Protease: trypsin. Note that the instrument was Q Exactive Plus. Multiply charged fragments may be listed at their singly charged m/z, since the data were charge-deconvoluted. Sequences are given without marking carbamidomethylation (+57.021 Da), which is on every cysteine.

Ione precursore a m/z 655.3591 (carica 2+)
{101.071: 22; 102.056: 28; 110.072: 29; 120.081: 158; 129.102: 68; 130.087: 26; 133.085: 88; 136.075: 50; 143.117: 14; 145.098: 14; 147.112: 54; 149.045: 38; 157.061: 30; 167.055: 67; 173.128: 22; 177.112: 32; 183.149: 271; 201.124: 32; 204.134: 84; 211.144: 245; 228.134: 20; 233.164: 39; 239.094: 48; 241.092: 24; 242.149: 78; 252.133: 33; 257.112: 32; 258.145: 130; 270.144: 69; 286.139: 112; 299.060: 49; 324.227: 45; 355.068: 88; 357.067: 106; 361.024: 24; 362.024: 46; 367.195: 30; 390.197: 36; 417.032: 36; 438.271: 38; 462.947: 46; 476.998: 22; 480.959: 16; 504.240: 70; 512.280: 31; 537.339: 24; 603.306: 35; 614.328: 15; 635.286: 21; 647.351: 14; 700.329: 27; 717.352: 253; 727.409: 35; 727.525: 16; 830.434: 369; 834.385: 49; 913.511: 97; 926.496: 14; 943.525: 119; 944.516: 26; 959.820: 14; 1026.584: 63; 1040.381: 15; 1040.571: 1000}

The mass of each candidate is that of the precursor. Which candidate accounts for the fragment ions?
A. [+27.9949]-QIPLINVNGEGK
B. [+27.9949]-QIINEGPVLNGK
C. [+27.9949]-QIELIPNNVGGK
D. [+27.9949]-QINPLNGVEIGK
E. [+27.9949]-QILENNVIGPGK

Option: A; peptide: [+27.9949]-QIPLINVNGEGK.

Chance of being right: 90%
Ion assignments: 101.071 is immonium Q, 102.056 is immonium E, 129.102 is y1-H2O+, 130.087 is y1-NH3+, 147.112 is y1+, 157.061 is b1+, 183.149 is internal IP-CO, 204.134 is y2+, 211.144 is internal IP, 228.134 is internal IN, 242.149 is a2+, 252.133 is b2-H2O+, 270.144 is b2+, 324.227 is internal IPL, 367.195 is b3+, 390.197 is y4+, 438.271 is internal PLIN, 504.240 is y5+, 512.280 is y10-NH3++, 537.339 is internal PLINV, 603.306 is y6+, 700.329 is y7-NH3+, 717.352 is y7+, 830.434 is y8+, 926.496 is y9-NH3+, 943.525 is y9+, 1040.571 is y10+